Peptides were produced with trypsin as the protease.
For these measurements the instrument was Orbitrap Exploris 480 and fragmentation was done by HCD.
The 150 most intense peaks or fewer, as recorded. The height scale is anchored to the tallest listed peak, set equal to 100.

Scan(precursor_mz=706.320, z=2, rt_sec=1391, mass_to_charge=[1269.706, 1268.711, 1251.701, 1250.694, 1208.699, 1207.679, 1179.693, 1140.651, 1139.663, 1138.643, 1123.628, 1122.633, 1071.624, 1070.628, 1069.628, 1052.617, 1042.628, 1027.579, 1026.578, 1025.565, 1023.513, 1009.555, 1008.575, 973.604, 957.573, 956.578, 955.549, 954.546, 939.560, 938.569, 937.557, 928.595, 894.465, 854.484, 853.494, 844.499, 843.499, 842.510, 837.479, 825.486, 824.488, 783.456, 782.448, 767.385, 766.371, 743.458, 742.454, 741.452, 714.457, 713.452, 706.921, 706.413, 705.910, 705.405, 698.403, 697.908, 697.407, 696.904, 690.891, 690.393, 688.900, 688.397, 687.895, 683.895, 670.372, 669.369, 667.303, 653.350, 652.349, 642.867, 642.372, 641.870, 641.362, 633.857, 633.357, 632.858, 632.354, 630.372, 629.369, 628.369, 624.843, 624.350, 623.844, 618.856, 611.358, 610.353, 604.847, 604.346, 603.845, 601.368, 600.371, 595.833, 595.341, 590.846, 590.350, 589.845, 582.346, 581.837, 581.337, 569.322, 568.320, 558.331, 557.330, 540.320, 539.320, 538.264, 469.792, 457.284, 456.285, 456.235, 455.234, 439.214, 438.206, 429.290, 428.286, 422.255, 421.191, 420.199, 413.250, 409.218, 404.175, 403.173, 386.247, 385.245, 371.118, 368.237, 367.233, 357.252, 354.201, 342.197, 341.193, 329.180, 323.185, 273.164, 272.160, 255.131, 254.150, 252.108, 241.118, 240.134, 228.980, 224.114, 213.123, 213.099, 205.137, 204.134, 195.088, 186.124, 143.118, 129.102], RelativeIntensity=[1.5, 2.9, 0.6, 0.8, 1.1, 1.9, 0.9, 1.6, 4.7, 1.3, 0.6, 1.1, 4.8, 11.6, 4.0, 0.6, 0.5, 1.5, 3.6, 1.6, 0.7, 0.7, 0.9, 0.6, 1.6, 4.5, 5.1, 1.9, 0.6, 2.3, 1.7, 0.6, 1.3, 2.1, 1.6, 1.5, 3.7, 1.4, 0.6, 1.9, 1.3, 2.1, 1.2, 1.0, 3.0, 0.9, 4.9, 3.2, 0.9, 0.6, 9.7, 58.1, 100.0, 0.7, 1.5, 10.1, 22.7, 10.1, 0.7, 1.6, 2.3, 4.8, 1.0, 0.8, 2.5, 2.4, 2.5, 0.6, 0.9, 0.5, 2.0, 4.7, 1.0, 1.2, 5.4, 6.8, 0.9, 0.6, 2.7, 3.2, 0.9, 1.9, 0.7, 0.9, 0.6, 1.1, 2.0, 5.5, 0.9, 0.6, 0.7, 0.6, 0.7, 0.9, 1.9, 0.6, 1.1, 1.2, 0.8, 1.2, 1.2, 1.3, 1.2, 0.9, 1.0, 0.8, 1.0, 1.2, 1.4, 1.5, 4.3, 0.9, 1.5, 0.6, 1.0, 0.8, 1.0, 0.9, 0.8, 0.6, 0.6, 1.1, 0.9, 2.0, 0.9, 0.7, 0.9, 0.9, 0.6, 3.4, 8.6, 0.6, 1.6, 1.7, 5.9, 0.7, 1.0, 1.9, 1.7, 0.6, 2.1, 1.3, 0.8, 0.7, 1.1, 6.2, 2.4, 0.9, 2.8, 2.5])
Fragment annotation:
- 371.118: b4-H2O+
- 409.218: y3+
- 538.264: y4+
- 667.303: y5+
- 766.371: y6+
- 894.465: y7+
- 1023.513: y8+
Proposed peptide: ESGDEKVEEFSR
P(correct): 0.90
Alternative assignments: -
Mods: none
Formula: C58H90N16O25
Calculated mass: 1410.6263 Da
Matched intensity: 2%